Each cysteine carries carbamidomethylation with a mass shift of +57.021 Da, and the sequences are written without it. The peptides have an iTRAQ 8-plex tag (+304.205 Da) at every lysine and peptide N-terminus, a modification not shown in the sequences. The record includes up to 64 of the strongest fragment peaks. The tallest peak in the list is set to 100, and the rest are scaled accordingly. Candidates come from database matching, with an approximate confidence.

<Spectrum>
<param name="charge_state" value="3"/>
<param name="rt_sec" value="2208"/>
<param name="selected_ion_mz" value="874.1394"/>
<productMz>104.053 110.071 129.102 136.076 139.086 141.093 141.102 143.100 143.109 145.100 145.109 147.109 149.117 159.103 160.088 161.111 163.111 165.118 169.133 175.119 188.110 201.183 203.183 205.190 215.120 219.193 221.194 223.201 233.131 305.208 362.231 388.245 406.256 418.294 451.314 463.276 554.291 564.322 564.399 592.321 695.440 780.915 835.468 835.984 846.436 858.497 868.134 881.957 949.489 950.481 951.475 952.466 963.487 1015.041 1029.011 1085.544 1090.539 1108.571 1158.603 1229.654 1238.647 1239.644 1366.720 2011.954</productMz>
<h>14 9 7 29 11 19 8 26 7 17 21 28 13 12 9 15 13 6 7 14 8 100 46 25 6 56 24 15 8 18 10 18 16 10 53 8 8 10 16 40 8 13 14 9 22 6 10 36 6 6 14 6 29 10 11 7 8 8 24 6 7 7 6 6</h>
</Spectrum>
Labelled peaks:
immonium M: 104.053
immonium Y: 136.076
b1: 406.256
y1: 451.314
b2: 463.276
b7++: 554.291
a3: 564.322
y2: 564.399
b3: 592.321
y3: 695.440
b12++: 780.915
y12++: 835.468
b13++: 846.436
y4: 858.497
precursor-H2O+++: 868.134
b14++: 881.957
b6: 951.475
b15++: 963.487
y15++: 1015.041
b16++: 1029.011
b17++: 1085.544
b7-NH3: 1090.539
Hits:
- TGEPFDRPVTVGMAYMLK (high)
PTMs: only the fixed ones | Elemental formula: C104[13C]14H190N28[15N]2O32S2 | Monoisotopic mass: 2619.4014 Da | Matched intensity: 36% | Backbone bonds with an ion: 11 of 17 | From protein: DNA-directed RNA polymerase subunit beta (rpoB, B0JGK6) | Location: 942-959 | Taxon: Microcystis aeruginosa | Observed mass: 2619.396 Da

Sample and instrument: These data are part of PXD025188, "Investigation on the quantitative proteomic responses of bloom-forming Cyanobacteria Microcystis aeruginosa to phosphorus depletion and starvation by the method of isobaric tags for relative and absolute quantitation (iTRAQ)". The sample was sourced from Microcystis aeruginosa. Recorded for this sample: strain: FACHB-905; material: cells; medium: BG-11 with varied phosphorus; time: 7 days; mixed conditions: phosphorus 5.4 mg/L (2 replicates), 0.054 mg/L (3 replicates), 0 mg/L (3 replicates); fraction: SCX fraction 10. The sample was digested using trypsin. MS/MS on Q Exactive HF, fragmentation by HCD.